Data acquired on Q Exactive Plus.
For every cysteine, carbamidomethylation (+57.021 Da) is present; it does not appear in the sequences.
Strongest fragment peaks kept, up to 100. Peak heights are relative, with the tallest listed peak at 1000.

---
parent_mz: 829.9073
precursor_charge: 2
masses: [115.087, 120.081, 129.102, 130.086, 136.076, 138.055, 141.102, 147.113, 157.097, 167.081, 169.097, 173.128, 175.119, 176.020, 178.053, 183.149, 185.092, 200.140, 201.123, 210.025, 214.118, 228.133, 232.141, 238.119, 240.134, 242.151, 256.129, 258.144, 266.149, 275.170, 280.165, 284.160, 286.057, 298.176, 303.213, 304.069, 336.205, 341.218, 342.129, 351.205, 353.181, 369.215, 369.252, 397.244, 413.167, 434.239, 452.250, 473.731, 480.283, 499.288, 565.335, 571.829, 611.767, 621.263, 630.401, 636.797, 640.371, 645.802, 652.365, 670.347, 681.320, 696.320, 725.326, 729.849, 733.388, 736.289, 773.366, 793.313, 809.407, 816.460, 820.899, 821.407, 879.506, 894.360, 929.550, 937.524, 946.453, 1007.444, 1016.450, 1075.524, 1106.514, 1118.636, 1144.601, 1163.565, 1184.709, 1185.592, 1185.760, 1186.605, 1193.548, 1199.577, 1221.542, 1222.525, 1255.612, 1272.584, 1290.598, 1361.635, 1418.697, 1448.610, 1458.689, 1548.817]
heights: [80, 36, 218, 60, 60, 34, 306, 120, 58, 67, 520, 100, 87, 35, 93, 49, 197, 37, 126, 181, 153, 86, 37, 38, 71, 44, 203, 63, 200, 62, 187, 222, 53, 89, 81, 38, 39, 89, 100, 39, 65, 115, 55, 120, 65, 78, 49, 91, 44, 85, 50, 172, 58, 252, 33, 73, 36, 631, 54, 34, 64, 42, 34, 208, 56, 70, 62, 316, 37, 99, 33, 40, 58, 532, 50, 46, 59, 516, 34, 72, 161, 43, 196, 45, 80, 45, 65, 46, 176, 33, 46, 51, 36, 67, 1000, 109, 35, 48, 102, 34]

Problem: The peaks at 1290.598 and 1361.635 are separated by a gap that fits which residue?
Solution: Subtraction gives 71.037, which matches the residue mass of alanine (A) (71.037).

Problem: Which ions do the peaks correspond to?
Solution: 147.113 y1; 275.170 y2; 621.263 y5; 736.289 y6; 793.313 y7; 894.360 y8; 1007.444 y9; 1106.514 y10; 1193.548 y11; 1290.598 y12; 645.802 y12++; 1361.635 y13; 681.320 y13++; 1458.689 y14; 729.849 y14++; 773.366 y15++; 201.123 b2; 298.176 b3; 369.215 b4; 652.365 b7; 129.102 y1-H2O; 130.086 y1-NH3; 258.144 y2-NH3; 1272.584 y12-H2O; 636.797 y12-H2O++; 280.165 b3-H2O; 351.205 b4-H2O; 173.128 a2; 341.218 a4; 820.899 parent-H2O++; 141.102 int(PA-CO); 157.097 int(SP-CO); 167.081 int(SP-H2O); 169.097 int(PA); 185.092 int(SP); 238.119 int(SPA-H2O); 256.129 int(SPA); 266.149 int(PAP); 284.160 int(PSV); 353.181 int(SPAP); 397.244 int(PSVL); 452.250 int(PAPSV); 565.335 int(PAPSVL); 821.407 parent-H2O++ isotope

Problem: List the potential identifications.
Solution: LSPAPSVLTGDGCEQK [99%]

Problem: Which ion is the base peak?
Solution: Ion: y12. m/z: 1290.598. Corresponds to the last 12 residues (PSVLTGDGCEQK), charge 1+.